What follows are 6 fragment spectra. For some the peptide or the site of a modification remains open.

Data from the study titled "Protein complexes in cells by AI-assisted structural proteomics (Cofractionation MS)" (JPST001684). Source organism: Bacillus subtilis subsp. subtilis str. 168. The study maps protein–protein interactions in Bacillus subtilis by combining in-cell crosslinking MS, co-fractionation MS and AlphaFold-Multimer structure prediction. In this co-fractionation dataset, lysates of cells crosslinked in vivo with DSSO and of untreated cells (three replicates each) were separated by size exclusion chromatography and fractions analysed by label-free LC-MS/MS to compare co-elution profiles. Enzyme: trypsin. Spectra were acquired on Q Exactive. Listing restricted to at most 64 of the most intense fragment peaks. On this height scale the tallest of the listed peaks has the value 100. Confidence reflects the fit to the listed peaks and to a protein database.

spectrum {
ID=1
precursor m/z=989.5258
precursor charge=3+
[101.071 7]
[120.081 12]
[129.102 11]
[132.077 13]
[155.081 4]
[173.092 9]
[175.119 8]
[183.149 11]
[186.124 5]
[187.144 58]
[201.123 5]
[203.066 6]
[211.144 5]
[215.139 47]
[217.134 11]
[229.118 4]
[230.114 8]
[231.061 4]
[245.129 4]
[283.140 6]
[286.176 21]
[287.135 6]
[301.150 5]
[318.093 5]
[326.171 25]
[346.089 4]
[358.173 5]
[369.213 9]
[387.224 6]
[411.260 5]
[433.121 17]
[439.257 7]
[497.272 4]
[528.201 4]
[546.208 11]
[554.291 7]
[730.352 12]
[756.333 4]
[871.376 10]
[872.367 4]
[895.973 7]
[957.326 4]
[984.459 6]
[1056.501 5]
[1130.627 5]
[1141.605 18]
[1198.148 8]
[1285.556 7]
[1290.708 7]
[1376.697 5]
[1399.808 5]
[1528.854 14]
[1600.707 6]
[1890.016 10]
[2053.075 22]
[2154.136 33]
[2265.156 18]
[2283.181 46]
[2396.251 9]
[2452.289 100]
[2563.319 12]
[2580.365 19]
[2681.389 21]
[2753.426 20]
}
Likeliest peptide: TLATQGIQTYVFDELRPTPE[Methyl]LSFAVR
Chance of being right: 0.75
Annotated peaks:
101.071  immonium Q
120.081  immonium F
155.081  internal AT-H2O
173.092  internal AT
175.119  y1
187.144  a2
201.123  internal LS
215.139  b2
230.114  internal TQ
283.140  internal ATQ-H2O
286.176  b3
287.135  internal TQG
301.150  internal ATQ
358.173  internal ATQG
369.213  b4-H2O
387.224  b4
497.272  b5-H2O
554.291  b6-H2O
895.973  y15++
1130.627  y10
1141.605  y19++
1198.148  y20++
1399.808  y12
1528.854  y13
1890.016  y16
2053.075  y17
2154.136  y18
2265.156  y19-NH3
2452.289  y21
2563.319  y22-NH3
2580.365  y22
2681.389  y23

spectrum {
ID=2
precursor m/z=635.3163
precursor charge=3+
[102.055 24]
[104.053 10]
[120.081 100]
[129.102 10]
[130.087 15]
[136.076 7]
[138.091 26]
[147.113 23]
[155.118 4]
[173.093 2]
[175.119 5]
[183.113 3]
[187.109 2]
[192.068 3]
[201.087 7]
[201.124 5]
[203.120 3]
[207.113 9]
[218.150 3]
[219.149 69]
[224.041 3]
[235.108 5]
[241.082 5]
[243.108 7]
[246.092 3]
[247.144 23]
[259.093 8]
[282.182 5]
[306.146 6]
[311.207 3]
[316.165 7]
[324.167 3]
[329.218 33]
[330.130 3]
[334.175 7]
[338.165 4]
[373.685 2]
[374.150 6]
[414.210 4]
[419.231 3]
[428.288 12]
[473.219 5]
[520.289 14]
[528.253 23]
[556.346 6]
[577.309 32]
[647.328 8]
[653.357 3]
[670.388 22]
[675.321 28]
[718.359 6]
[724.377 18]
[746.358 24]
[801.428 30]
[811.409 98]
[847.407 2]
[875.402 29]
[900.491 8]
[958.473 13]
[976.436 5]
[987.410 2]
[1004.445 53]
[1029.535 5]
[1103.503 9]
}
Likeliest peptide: no peptide assigned

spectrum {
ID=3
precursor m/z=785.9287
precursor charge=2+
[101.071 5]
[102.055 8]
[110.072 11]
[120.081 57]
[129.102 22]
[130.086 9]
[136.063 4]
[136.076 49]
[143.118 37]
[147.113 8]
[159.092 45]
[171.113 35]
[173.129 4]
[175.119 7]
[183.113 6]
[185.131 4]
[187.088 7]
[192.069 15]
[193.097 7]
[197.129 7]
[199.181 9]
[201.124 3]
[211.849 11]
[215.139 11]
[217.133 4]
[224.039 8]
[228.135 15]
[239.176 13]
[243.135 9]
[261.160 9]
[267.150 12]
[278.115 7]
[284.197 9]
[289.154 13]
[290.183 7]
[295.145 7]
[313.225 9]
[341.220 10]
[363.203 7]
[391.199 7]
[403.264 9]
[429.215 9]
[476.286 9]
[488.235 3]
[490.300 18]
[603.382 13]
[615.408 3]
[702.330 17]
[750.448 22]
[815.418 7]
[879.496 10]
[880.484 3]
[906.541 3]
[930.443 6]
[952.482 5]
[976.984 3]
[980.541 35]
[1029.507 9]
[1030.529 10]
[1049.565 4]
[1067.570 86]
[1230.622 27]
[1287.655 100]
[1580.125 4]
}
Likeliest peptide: GLIGYSTEFLSLTR[Methyl]
Chance of being right: 0.50
Annotated peaks:
102.055  immonium E
120.081  immonium F
136.076  immonium Y
143.118  a2
171.113  b2
173.129  internal LS-CO
183.113  internal LS-H2O
197.129  internal LT-H2O
201.124  internal LS
215.139  internal LT
261.160  internal FL
284.197  b3
290.183  y2
313.225  a4
341.220  b4
403.264  y3
490.300  y4
603.382  y5
750.448  y6
879.496  y7
980.541  y8
1049.565  y9-H2O
1067.570  y9
1230.622  y10
1287.655  y11

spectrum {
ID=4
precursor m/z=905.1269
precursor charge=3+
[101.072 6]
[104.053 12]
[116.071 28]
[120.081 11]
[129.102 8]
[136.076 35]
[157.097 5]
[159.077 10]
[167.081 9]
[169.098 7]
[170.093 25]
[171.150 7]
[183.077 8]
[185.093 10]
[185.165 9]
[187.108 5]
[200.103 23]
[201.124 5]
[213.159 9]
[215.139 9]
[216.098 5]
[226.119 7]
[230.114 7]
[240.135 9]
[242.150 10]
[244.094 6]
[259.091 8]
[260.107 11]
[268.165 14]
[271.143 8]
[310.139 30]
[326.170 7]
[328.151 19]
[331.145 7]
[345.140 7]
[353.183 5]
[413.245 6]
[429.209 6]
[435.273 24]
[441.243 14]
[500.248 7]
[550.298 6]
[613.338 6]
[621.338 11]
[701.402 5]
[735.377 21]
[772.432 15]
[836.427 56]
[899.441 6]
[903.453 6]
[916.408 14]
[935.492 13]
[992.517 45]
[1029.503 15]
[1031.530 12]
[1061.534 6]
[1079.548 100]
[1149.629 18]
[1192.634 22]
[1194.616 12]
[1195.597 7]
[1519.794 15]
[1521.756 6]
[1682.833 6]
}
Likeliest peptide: AQAGLFLAMQYPSE[Methyl]ISGVTNADFLR
Chance of being right: 0.85
PTMs: methylation on E14
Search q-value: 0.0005
Order not shown by the fragments: A1-Q2, G4-L5, F6-L7, M9-Q10, P12-E14, F23-R25
Annotated peaks:
101.072  immonium Q
104.053  immonium M
120.081  immonium F
129.102  internal GV-CO
136.076  immonium Y
157.097  internal GV
167.081  internal PS-H2O
183.077  b2-NH3
185.093  internal PS
200.103  b2
201.124  internal IS
216.098  internal TN
242.150  internal AGL
260.107  internal MQ
271.143  b3
310.139  internal PSE[Methyl]-H2O
328.151  internal PSE[Methyl]
331.145  internal AMQ
435.273  y3
441.243  b5
550.298  y4
621.338  y5
701.402  b7
735.377  y6
772.432  b8
836.427  y7
899.441  precursor-NH3+++
935.492  y8
992.517  y9
1031.530  b10
1061.534  y10-H2O
1079.548  y10
1192.634  y11
1194.616  b11
1519.794  y14
1521.756  b14
1682.833  y15

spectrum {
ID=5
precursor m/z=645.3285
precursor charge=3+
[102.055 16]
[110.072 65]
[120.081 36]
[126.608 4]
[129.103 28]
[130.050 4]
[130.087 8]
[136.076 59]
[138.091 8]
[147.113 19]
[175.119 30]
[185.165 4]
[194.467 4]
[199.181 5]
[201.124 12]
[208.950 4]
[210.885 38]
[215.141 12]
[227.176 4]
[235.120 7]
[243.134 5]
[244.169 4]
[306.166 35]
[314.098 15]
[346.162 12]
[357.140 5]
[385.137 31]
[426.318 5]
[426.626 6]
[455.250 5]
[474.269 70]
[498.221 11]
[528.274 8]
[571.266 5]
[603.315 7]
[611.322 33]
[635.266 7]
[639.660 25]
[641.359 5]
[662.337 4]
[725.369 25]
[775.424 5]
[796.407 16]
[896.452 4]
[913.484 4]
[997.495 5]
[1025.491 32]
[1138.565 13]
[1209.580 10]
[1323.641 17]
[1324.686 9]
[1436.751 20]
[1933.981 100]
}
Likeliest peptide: ESD[Dehydrated]AILREEIANHGLER
Chance of being right: 0.50
Next best: ES[Dehydrated]DAILREEIANHGLER (0.30); E[Dehydrated]SDAILREEIANHGLER (0.10)
The fragments leave the site open.
Annotated peaks, assuming the first:
102.055  a1
110.072  immonium H
175.119  y1
199.181  internal IL-CO
215.141  internal EI-CO
227.176  internal IL
243.134  internal EI
306.166  y5++
314.098  b3
357.140  a4
385.137  b4
455.250  y8++
474.269  y4
498.221  b5
528.274  internal LREE
611.322  y5
639.660  precursor-NH3+++
662.337  b12++
725.369  y6
775.424  y13++
796.407  y7
896.452  b8
997.495  a9
1025.491  b9
1138.565  b10
1323.641  b12
1436.751  y12
1933.981  precursor

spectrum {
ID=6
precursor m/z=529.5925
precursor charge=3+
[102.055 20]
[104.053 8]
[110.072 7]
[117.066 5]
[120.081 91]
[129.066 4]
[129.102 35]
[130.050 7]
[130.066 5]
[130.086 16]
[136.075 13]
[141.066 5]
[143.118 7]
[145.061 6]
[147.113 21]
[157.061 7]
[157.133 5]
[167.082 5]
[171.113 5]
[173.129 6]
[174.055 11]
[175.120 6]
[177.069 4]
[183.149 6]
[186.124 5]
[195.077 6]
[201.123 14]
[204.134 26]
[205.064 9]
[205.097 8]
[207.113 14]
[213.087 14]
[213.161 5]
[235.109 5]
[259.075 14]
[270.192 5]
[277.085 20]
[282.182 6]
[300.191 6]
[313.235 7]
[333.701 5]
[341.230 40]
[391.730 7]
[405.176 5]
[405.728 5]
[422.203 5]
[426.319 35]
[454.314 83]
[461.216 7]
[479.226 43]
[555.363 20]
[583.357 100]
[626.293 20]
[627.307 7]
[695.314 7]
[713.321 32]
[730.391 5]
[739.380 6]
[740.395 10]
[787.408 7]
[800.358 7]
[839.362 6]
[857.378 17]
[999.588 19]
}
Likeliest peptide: RLAIEM[Oxidation]GSSFGW[Dioxidation]GK
Chance of being right: 0.90
PTMs: oxidation on M6 and dioxidation on W12
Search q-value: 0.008
Order not shown by the fragments: R1-L2
Annotated peaks:
102.055  immonium E
104.053  immonium M
117.066  internal GS-CO
120.081  immonium F
129.102  y1-H2O
130.086  y1-NH3
145.061  internal GS
147.113  y1
177.069  internal M[Oxidation]G-CO
186.124  y2-H2O
204.134  y2
205.064  internal M[Oxidation]G
205.097  internal FG
207.113  internal SF-CO
235.109  internal SF
259.075  internal EM[Oxidation]-H2O
270.192  b2
277.085  internal EM[Oxidation]
313.235  a3
341.230  b3
405.176  y3-NH3
422.203  y3
426.319  a4
454.314  b4
461.216  y4-H2O
479.226  y4
555.363  a5
583.357  b5
626.293  y5
695.314  y6-H2O
713.321  y6
730.391  b6
787.408  b7
800.358  y7
839.362  y8-H2O
857.378  y8